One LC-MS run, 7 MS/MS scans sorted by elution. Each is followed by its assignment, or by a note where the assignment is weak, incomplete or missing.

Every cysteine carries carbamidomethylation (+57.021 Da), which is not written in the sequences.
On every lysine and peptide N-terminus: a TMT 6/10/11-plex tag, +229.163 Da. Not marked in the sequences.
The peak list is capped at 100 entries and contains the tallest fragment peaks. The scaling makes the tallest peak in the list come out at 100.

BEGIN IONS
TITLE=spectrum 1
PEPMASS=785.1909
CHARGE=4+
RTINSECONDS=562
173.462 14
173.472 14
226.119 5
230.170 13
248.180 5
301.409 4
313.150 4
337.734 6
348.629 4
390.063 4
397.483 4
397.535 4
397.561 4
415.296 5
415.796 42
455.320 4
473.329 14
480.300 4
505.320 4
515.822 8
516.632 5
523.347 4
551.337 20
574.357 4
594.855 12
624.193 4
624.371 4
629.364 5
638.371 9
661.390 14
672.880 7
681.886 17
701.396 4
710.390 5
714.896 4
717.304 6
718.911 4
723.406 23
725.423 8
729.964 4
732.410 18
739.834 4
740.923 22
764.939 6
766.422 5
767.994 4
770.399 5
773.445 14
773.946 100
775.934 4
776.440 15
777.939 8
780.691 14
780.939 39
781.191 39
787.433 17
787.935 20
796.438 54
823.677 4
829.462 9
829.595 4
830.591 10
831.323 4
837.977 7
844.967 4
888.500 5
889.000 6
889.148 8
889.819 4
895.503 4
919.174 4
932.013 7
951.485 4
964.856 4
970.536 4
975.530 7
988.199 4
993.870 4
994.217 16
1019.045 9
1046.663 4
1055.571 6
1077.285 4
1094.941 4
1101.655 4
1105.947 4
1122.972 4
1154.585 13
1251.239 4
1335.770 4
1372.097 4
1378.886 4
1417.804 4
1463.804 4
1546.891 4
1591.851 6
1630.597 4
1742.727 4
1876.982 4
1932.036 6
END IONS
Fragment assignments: 226.119 [int QP] | 230.170 [whole tag] | 313.150 [int PQS] | 337.734 [b2(2+)] | 415.796 [y3(2+)] | 455.320 [y2-18] | 473.329 [y2] | 480.300 [b5(2+)] | 515.822 [b6(2+)] | 551.337 [b7(2+)] | 574.357 [y6(2+)] | 594.855 [b8(2+)] | 629.364 [b9-18(2+)] | 638.371 [b9(2+)] | 661.390 [y8(2+)] | 672.880 [b10-18(2+)] | 681.886 [b10(2+)] | 723.406 [b11-18(2+)] | 725.423 [y9(2+)] | 732.410 [b11(2+)] | 764.939 [y10-18(2+)] | 773.946 [y10(2+)] | 780.691 [precursor-18(4+)] | 780.939 [precursor-17(4+)] | 781.191 [precursor-17(4+) iso1] | 787.433 [b12-18(2+)] | 787.935 [b12-18(2+) iso1] | 796.438 [b12(2+)] | 829.462 [y11-17(2+)] | 830.591 [y3] | 837.977 [y11(2+)] | 844.967 [b13(2+)] | 888.500 [y12(2+)] | 889.000 [y12(2+) iso1] | 889.148 [b20(3+)] | 932.013 [y13(2+)] | 975.530 [y14(2+)] | 1019.045 [y15(2+)] | 1046.663 [y5] | 1154.585 [b19(2+)] | 1463.804 [b11] | 1546.891 [y10] | 1932.036 [y14-18]
First choice: SKPTSAASSSTQPQSSTTDKPK (99%)
Molecular formula: C122[13C]16H233N31[15N]4O46
Calculated monoisotopic mass: 3136.7387 Da
Explained intensity: 67%
Bonds covered: 15 of 21
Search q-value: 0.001
Order taken from the database: S1-K2, P3-S5, T18-D19, P21-K22

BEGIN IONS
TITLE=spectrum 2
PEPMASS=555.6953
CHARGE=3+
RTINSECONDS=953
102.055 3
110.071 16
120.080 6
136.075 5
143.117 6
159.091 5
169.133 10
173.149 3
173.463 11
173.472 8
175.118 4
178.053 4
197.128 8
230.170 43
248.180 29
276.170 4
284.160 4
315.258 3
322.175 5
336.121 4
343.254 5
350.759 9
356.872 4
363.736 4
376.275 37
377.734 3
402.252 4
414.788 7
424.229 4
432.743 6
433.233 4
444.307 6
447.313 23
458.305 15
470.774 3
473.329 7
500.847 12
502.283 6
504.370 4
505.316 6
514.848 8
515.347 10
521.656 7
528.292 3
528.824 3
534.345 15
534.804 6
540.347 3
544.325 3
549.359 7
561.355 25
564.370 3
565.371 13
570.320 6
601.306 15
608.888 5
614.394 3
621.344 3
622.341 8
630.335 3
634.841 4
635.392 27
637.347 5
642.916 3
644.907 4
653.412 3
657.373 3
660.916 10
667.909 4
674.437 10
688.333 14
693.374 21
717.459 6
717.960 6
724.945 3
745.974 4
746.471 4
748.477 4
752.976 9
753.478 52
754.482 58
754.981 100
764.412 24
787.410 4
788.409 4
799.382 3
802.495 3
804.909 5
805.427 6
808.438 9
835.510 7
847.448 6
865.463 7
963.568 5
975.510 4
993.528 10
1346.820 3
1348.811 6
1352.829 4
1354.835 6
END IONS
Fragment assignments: 230.170 [whole tag] | 315.258 [a1] | 343.254 [b1] | 350.759 [b2(2+)] | 376.275 [y1] | 414.788 [b3(2+)] | 447.313 [y2] | 458.305 [b4(2+)] | 514.848 [b5(2+)] | 515.347 [b5(2+) iso1] | 534.345 [y3] | 549.359 [precursor-17(3+)] | 565.371 [b6(2+)] | 608.888 [b7(2+)] | 635.392 [y4] | 660.916 [y8(2+)] | 748.477 [y5] | 835.510 [y6] | 963.568 [y7]
First choice: LKQSITSAK as its M+2 isotope (99%)
Molecular formula: C66[13C]12H138N15[15N]3O20
Calculated monoisotopic mass: 1662.0648 Da
Explained intensity: 26%
Bonds covered: 8 of 8
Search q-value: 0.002
Order taken from the database: none

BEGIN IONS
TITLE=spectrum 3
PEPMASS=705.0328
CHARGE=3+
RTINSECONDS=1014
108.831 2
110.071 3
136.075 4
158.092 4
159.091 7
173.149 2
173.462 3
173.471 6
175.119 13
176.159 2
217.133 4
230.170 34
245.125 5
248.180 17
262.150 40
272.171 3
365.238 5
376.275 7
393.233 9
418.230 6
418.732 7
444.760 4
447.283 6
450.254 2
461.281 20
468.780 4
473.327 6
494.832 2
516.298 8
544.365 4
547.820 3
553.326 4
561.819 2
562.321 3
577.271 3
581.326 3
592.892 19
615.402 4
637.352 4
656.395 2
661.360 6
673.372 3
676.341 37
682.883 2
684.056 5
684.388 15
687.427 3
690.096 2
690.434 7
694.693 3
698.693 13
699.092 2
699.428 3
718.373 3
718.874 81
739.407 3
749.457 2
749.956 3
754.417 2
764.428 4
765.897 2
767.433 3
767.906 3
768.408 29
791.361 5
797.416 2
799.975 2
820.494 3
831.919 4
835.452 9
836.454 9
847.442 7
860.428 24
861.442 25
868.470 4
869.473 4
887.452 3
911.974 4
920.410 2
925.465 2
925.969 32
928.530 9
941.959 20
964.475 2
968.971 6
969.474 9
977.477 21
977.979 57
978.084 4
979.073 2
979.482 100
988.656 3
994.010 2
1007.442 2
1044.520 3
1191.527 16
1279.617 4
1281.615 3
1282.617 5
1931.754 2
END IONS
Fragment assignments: 136.075 [imm. Y] | 158.092 [y1-17] | 159.091 [imm. W] | 175.119 [y1] | 230.170 [whole tag] | 245.125 [y2-17] | 262.150 [y2] | 365.238 [a1] | 393.233 [b1] | 450.254 [b2] | 461.281 [b5(2+)] | 553.326 [b7(2+)] | 577.271 [y4] | 661.360 [b9(2+)] | 676.341 [y5] | 698.693 [precursor-18(3+)] | 718.874 [b10(2+)] | 765.897 [y11-18(2+)] | 768.408 [b11(2+)] | 791.361 [y6] | 831.919 [y13(2+)] | 860.428 [y14(2+)] | 861.442 [b12(2+)] | 920.410 [y7] | 925.969 [b13(2+)] | 1007.442 [y8] | 1191.527 [y10]
First choice: YGGGKPSSEDVWESR as its M+1 isotope (99%)
Molecular formula: C87[13C]8H144N22[15N]2O30
Calculated monoisotopic mass: 2111.0689 Da
Explained intensity: 46%
Bonds covered: 11 of 14
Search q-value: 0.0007
Order taken from the database: G3-K5, P6-S7

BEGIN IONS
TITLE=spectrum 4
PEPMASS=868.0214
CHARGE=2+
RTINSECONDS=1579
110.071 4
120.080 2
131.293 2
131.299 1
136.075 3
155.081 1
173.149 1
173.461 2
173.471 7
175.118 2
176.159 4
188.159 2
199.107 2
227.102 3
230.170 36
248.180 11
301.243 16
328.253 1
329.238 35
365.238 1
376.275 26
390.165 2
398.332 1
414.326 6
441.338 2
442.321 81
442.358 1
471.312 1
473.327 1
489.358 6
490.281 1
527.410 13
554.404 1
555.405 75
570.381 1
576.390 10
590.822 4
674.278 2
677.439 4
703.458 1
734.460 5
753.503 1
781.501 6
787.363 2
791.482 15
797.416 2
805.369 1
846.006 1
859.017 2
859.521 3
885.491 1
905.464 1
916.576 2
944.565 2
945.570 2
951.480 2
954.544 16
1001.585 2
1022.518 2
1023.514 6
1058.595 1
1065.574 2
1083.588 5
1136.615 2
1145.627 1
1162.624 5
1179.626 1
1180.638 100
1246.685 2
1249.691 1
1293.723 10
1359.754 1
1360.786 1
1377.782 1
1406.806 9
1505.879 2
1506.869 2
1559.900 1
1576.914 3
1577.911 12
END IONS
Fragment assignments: 136.075 [imm. Y] | 199.107 [int PQ[Deamidated]-28] | 227.102 [int PQ[Deamidated]] | 230.170 [whole tag] | 301.243 [a1] | 329.238 [b1] | 376.275 [y1] | 390.165 [int PQ[Deamidated]Y] | 414.326 [a2] | 442.321 [b2] | 489.358 [y2] | 527.410 [a3] | 555.405 [b3] | 576.390 [y3] | 590.822 [y9(2+)] | 677.439 [y4] | 734.460 [y5] | 753.503 [a5] | 781.501 [b5] | 791.482 [y6] | 859.017 [precursor-18(2+)] | 859.521 [precursor-18(2+) iso1] | 944.565 [b6] | 945.570 [b6 iso1] | 954.544 [y7] | 1001.585 [b7] | 1065.574 [y8-18] | 1083.588 [y8] | 1162.624 [y9-18] | 1180.638 [y9] | 1246.685 [b10] | 1293.723 [y10] | 1406.806 [y11]
First choice: VLIPQ[Deamidated]YGGTSIK (99%)
Molecular formula: C75[13C]8H137N15[15N]2O22
Calculated monoisotopic mass: 1734.0333 Da
Explained intensity: 83%
Bonds covered: 11 of 11
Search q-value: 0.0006
Order taken from the database: none

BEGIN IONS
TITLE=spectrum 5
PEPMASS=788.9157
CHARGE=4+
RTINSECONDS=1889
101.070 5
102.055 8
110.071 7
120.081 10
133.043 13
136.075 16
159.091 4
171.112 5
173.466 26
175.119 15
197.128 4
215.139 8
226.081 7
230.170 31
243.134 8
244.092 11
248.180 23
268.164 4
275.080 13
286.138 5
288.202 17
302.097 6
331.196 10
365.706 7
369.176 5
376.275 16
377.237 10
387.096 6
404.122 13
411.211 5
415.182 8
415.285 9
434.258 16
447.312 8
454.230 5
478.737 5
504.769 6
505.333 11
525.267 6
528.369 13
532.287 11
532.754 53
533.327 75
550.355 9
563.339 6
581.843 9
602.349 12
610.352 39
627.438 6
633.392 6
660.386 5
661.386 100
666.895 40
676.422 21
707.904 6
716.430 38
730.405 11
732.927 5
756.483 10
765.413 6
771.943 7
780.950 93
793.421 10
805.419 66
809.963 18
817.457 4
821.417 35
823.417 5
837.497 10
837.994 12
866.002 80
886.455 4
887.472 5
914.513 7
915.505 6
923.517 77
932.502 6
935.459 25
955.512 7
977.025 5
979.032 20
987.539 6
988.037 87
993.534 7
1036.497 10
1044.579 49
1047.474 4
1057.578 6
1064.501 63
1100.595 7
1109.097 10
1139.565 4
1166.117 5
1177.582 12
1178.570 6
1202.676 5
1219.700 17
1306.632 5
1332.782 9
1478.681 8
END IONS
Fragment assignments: 101.070 [imm. Q] | 102.055 [imm. E] | 120.081 [imm. F] | 133.043 [imm. C(cam)] | 136.075 [imm. Y] | 171.112 [int GI] | 175.119 [y1] | 215.139 [int EL-28] | 226.081 [int NE-18] | 230.170 [whole tag] | 243.134 [int EL] | 244.092 [int NE] | 275.080 [int CN] | 286.138 [int DGI] | 288.202 [y2] | 302.097 [int EDG] | 377.237 [b1] | 404.122 [int CNE] | 415.182 [int LEDG] | 415.285 [int GK] | 434.258 [b2] | 505.333 [a3] | 528.369 [int IGK] | 533.327 [b3] | 581.843 [y7(2+)] | 610.352 [y8(2+)] | 627.438 [int VIGK] | 633.392 [a4] | 661.386 [b4] | 666.895 [y9(2+)] | 716.430 [y10(2+)] | 771.943 [y11-18(2+)] | 780.950 [y11(2+)] | 793.421 [a5] | 805.419 [y6] | 821.417 [b5] | 837.497 [y12(2+)] | 837.994 [y12(2+) iso1] | 866.002 [y13(2+)] | 914.513 [y14-18(2+)] | 923.517 [y14(2+)] | 935.459 [b6] | 979.032 [y15-18(2+)] | 988.037 [y15(2+)] | 1044.579 [y16(2+)] | 1047.474 [b7-17] | 1064.501 [b7] | 1100.595 [y17-17(2+)] | 1109.097 [y17(2+)] | 1166.117 [y18(2+)] | 1177.582 [b8] | 1202.676 [y8-17] | 1219.700 [y8] | 1306.632 [b9] | 1332.782 [y9] | 1478.681 [b11]
First choice: FGVQCNELEDGIEVIGKPYQELR as its M+1 isotope (99%)
Molecular formula: C134[13C]8H225N33[15N]2O43S
Calculated monoisotopic mass: 3150.6425 Da
Explained intensity: 76%
Bonds covered: 19 of 22
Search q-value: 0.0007
Order taken from the database: P18-E21

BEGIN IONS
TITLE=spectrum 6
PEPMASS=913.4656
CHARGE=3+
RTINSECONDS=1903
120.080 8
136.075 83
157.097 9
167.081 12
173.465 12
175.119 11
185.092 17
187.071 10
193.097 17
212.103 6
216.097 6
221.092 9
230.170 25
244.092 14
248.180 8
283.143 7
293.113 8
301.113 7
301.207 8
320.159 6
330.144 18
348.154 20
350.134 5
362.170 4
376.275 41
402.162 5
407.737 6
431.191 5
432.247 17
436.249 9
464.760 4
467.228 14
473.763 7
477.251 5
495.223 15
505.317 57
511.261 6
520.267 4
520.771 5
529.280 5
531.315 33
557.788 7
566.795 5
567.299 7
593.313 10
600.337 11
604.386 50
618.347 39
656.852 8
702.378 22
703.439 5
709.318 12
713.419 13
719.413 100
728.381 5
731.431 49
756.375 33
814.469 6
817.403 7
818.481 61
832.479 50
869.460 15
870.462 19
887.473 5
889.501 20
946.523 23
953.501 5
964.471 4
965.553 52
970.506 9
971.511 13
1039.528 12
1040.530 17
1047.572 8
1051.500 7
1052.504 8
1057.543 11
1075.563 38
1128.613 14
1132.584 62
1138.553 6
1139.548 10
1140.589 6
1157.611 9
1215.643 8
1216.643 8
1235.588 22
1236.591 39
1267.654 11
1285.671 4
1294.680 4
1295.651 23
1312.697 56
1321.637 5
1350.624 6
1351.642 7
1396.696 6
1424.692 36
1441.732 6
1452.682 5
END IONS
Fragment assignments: 120.080 [imm. F] | 136.075 [imm. Y] | 157.097 [int PS-28] | 167.081 [int PS-18] | 185.092 [int PS] | 187.071 [int GE] | 193.097 [int GY-28] | 216.097 [int TGG] | 221.092 [int GY] | 230.170 [whole tag] | 244.092 [int GGE] | 293.113 [int YE] | 301.113 [int GGEG] | 301.207 [b1] | 330.144 [int PSY-18] | 348.154 [int PSY] | 350.134 [int EGY] | 362.170 [int FVD] | 376.275 [y1] | 432.247 [b2] | 495.223 [int PSYF] | 505.317 [y2] | 531.315 [b3] | 600.337 [b4-18] | 604.386 [y3] | 618.347 [b4] | 656.852 [y9(2+)] | 703.439 [a5] | 709.318 [int PSYFVD] | 713.419 [b5-18] | 719.413 [y4] | 731.431 [b5] | 814.469 [b6-18] | 818.481 [y5] | 832.479 [b6] | 889.501 [b7] | 946.523 [b8] | 965.553 [y6] | 1047.572 [a9] | 1057.543 [b9-18] | 1075.563 [b9] | 1128.613 [y7] | 1132.584 [b10] | 1215.643 [y8] | 1216.643 [y8 iso1] | 1267.654 [a11] | 1294.680 [y9-18] | 1295.651 [b11] | 1312.697 [y9] | 1396.696 [a12] | 1424.692 [b12] | 1441.732 [y10]
First choice: AMVSLTGGEGYEPSYFVDVEK as its M+2 isotope (99%)
Molecular formula: C118[13C]8H192N24[15N]2O39S
Calculated monoisotopic mass: 2735.3770 Da
Explained intensity: 73%
Bonds covered: 20 of 20
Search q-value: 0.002
Order taken from the database: none

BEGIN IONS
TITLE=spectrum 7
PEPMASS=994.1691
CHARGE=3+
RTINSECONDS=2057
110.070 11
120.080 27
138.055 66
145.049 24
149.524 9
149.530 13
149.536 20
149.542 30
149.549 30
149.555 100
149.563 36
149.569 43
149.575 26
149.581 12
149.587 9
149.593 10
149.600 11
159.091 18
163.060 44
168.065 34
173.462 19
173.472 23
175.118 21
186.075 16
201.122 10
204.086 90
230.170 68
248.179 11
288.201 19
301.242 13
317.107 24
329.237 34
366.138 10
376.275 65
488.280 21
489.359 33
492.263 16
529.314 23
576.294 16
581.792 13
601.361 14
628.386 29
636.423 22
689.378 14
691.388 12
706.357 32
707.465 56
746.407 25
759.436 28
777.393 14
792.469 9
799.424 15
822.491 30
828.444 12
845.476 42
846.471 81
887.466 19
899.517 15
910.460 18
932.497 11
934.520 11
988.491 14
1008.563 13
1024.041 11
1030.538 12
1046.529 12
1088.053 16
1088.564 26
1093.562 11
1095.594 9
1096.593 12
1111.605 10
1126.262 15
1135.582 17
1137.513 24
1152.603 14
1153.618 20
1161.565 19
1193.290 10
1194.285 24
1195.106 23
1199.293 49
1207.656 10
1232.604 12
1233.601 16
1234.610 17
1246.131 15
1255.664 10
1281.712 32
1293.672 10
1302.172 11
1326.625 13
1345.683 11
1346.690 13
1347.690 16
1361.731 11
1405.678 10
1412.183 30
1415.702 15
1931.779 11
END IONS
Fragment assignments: nothing assigned
First choice: none found

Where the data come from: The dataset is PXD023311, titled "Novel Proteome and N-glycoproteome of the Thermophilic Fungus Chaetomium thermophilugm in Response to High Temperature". The analysed material came from Thermochaetoides thermophila. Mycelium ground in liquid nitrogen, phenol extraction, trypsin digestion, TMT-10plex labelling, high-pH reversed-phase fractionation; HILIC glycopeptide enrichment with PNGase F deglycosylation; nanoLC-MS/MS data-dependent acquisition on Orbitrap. The sample: strain: CGMCC 3.17990; material: mycelium; medium: CCM medium; time: 3 days growth; temperature: 30, 50 and 55 °C mixed in one TMT set; fraction: 15. Enzyme used for proteolysis: trypsin. Fragmentation: HCD; instrument: Q Exactive Plus.